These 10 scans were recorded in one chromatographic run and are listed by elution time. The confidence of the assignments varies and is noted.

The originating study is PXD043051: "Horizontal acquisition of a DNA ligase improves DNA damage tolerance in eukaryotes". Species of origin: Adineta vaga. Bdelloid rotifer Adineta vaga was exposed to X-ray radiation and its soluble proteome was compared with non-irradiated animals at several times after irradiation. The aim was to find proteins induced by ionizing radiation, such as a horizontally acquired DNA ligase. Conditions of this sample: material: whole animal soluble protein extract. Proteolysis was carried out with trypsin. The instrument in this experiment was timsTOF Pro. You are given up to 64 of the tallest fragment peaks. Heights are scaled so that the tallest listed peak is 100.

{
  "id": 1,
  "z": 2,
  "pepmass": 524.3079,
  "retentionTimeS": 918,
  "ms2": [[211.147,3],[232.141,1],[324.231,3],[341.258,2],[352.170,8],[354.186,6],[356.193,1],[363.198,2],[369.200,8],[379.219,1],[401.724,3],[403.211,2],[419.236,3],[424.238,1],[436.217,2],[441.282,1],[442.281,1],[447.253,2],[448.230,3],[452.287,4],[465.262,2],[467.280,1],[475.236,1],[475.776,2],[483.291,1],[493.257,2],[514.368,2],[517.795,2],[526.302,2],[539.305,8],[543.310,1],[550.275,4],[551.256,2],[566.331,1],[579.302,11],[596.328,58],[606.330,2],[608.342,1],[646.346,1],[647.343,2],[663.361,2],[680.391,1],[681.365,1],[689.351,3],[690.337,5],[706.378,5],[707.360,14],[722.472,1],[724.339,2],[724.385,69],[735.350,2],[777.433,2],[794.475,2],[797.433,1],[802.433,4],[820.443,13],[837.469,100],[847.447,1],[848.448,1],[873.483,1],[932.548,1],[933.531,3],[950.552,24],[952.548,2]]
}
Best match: PILQGGIHGR - 0.99
Peak assignments: 211.147 -> b2, 232.141 -> y2, 324.231 -> b3, 352.170 -> y3-NH3, 354.186 -> y7-NH3++, 356.193 -> internal LQGG, 369.200 -> y3, 419.236 -> y8++, 452.287 -> b4, 465.262 -> y4-NH3, 475.776 -> y9++, 539.305 -> y5, 566.331 -> b6, 579.302 -> y6-NH3, 596.328 -> y6, 707.360 -> y7-NH3, 724.385 -> y7, 820.443 -> y8-NH3, 837.469 -> y8, 933.531 -> y9-NH3, 950.552 -> y9

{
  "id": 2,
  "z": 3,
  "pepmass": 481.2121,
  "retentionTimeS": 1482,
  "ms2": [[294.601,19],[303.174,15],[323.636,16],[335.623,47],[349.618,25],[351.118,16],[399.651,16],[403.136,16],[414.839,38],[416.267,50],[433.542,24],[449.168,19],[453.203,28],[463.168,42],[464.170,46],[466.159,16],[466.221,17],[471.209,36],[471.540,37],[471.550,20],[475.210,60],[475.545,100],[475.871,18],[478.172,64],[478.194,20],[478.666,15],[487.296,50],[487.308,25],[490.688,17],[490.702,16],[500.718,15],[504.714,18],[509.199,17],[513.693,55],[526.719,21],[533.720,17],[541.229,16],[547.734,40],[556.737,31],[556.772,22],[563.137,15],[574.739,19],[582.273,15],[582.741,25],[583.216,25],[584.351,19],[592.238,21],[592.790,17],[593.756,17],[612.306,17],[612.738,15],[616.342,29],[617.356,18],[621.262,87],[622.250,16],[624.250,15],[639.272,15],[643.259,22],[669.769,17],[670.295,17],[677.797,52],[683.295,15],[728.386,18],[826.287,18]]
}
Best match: SLENSEQEAIQR + a calcium ion in place of two protons (+37.947 Da) (site open) - 0.90
Peak assignments: 303.174 -> y2, 416.267 -> y3, 475.210 -> parent-H2O+++, 475.545 -> parent-NH3+++, 487.296 -> y4, 490.702 -> y8-H2O++, 547.734 -> y9-H2O++, 556.737 -> y9++, 612.738 -> y10-NH3++, 616.342 -> y5, 621.262 -> y10++, 677.797 -> y11++, 826.287 -> b7

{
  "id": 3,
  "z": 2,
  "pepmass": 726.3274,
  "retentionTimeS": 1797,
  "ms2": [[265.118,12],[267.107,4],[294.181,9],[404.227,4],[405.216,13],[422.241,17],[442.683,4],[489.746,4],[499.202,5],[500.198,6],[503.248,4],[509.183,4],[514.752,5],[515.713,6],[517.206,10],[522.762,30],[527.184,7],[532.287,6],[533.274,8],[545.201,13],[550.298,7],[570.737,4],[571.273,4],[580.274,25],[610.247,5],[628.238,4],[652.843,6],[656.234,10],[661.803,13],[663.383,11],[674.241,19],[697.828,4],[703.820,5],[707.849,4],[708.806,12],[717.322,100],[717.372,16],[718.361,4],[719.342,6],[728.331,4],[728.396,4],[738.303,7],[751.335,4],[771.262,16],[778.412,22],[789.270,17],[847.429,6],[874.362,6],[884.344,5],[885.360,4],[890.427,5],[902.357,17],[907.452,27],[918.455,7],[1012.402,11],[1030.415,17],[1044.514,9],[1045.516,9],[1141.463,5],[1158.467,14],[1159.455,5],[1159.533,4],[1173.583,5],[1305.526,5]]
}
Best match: none found

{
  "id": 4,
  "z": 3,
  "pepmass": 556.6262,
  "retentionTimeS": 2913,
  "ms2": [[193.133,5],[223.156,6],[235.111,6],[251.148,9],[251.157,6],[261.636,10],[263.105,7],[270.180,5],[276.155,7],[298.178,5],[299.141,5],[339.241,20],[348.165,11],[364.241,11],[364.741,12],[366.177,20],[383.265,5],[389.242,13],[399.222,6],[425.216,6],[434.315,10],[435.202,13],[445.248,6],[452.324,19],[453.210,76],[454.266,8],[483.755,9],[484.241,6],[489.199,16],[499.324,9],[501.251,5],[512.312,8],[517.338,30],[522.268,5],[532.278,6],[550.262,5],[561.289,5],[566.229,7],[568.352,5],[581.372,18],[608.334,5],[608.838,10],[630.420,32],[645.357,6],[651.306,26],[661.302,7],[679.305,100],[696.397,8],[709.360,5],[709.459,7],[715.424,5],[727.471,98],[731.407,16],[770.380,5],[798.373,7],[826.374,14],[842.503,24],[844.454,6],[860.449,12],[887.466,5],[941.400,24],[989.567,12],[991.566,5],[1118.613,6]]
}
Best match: unassigned

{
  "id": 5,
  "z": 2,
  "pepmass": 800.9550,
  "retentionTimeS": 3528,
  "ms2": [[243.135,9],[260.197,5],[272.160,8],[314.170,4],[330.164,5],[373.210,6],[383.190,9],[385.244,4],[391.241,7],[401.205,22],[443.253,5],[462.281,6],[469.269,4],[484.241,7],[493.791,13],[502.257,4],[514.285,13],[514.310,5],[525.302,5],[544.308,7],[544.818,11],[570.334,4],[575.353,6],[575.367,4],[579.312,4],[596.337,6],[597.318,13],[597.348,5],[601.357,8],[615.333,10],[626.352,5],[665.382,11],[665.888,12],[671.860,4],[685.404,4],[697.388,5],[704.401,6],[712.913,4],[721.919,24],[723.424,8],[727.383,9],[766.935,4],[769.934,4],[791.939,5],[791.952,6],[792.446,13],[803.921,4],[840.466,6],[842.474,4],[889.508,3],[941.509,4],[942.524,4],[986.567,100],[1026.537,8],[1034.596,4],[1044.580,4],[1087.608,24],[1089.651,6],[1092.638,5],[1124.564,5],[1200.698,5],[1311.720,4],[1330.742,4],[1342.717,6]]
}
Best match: ASLELTPK[Carbamidomethyl]EIAMLK - 0.75
Peak assignments: 243.135 -> internal LE, 260.197 -> y2, 272.160 -> b3, 314.170 -> internal EIA, 330.164 -> internal SLE, 373.210 -> a4, 383.190 -> b4-H2O, 391.241 -> y3, 401.205 -> b4, 462.281 -> y4, 493.791 -> y8++, 514.285 -> b5, 525.302 -> internal PK[Carbamidomethyl]EI, 544.308 -> y9++, 575.353 -> y5, 596.337 -> internal PK[Carbamidomethyl]EIA, 597.318 -> b6-H2O, 615.333 -> b6, 665.382 -> y11++, 665.888 -> y11++ isotope, 704.401 -> y6, 712.913 -> y12-H2O++, 721.919 -> y12++, 727.383 -> internal PK[Carbamidomethyl]EIAM, 791.952 -> parent-H2O++, 792.446 -> parent-NH3++, 889.508 -> y7, 986.567 -> y8, 1026.537 -> b9, 1087.608 -> y9, 1200.698 -> y10, 1311.720 -> y11-H2O

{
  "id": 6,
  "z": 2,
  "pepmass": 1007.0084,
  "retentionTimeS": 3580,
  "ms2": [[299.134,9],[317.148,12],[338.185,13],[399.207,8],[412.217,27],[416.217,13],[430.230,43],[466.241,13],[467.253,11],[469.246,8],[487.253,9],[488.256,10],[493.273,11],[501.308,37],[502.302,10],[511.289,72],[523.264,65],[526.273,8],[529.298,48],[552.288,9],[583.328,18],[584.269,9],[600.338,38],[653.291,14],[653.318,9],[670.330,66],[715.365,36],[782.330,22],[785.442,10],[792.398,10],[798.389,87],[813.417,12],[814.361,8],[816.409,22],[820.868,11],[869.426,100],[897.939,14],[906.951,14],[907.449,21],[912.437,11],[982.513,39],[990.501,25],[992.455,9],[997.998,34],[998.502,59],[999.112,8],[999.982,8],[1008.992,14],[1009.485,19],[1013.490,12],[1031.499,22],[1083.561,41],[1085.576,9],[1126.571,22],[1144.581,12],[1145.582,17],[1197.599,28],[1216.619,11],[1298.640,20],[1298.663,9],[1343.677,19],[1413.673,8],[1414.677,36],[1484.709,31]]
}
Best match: unassigned

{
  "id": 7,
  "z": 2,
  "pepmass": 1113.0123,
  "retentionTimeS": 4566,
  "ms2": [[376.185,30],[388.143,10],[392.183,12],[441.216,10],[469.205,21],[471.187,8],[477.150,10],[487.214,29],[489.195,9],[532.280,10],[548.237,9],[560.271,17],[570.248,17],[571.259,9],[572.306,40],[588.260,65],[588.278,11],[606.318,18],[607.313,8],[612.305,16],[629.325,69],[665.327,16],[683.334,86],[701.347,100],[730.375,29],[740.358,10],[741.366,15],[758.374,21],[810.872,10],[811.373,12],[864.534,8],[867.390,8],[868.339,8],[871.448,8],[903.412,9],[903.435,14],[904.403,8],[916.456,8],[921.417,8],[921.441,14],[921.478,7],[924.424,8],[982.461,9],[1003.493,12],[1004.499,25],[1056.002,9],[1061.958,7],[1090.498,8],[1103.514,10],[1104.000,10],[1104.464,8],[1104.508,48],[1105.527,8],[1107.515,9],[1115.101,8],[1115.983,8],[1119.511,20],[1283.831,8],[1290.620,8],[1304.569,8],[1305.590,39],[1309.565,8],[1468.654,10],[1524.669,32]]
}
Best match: no reliable match

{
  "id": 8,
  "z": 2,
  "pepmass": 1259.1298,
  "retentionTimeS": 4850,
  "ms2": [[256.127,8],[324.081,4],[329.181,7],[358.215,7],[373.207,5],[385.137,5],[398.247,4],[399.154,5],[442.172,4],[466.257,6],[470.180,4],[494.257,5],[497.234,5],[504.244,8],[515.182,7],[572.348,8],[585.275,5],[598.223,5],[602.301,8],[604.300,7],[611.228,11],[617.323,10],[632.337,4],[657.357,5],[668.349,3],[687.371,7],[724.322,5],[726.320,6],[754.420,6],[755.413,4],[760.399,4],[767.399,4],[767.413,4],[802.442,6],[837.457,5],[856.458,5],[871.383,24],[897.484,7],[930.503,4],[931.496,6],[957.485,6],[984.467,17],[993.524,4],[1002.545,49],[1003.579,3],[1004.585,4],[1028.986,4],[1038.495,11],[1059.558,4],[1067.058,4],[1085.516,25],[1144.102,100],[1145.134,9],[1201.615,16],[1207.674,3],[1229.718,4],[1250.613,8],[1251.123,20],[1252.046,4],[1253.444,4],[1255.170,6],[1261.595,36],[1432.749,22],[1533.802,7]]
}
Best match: DDPGEPLFLTPYLEQGKIEEAR - 0.99
Peak assignments: 358.215 -> internal PLF, 385.137 -> b4, 399.154 -> internal DPGE, 504.244 -> y4, 572.348 -> internal PLFLT, 611.228 -> b6, 617.323 -> y5, 668.349 -> y11++, 724.322 -> b7, 767.399 -> y13++, 802.442 -> y7, 871.383 -> b8, 897.484 -> y15++, 930.503 -> y8, 984.467 -> b9, 993.524 -> y17-H2O++, 1002.545 -> y17++, 1059.558 -> y9, 1067.058 -> y18++, 1085.516 -> b10, 1144.102 -> y20++, 1201.615 -> y21++, 1250.613 -> parent-NH3++, 1251.123 -> parent-NH3++ isotope, 1432.749 -> y12, 1533.802 -> y13

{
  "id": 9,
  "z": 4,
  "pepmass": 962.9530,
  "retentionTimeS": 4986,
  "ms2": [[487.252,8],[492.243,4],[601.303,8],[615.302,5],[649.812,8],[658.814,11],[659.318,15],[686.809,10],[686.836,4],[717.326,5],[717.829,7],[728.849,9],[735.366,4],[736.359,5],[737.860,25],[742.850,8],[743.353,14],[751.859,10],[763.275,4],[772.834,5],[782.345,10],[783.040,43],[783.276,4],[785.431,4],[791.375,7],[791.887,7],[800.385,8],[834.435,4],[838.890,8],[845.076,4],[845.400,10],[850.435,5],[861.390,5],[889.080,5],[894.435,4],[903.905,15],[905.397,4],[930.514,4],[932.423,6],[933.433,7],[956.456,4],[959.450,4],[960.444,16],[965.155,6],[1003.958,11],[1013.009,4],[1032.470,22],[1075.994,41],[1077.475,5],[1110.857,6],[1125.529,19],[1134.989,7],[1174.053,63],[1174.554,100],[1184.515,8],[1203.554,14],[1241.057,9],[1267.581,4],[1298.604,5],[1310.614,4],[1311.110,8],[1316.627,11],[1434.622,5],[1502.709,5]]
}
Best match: LQDYGFHAPTVSWPVAGSLM[Oxidation]IEPTESEDKN[Deamidated]ELDR - 0.40
Peak assignments: 615.302 -> b11++, 649.812 -> b12-H2O++, 658.814 -> b12++, 659.318 -> b12++ isotope, 717.326 -> y12++, 717.829 -> y12++ isotope, 742.850 -> b13-H2O++, 751.859 -> b13++, 772.834 -> y13-H2O++, 783.040 -> y21+++, 791.375 -> b14-H2O++, 800.385 -> b14++, 861.390 -> b7, 932.423 -> b8, 933.433 -> b8 isotope, 959.450 -> y16-H2O++, 1075.994 -> y19++, 1125.529 -> y20++, 1174.053 -> y21++, 1174.554 -> y21++ isotope, 1310.614 -> y23++, 1311.110 -> y23++ isotope, 1316.627 -> b12, 1502.709 -> b13

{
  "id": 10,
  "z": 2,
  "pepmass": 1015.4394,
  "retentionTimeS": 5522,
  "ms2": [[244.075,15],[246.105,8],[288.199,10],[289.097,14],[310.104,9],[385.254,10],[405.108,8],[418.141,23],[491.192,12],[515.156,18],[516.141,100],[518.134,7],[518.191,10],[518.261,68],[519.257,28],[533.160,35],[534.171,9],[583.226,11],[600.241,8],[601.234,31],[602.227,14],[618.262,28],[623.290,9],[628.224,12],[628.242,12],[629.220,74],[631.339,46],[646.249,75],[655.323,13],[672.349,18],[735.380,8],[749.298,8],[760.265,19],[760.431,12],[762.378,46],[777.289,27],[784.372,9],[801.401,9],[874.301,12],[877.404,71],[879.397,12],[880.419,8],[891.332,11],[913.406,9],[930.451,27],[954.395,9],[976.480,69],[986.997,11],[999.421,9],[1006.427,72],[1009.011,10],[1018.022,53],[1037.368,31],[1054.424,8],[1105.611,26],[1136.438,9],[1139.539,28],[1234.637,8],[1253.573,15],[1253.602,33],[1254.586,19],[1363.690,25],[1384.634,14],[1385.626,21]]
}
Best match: no reliable match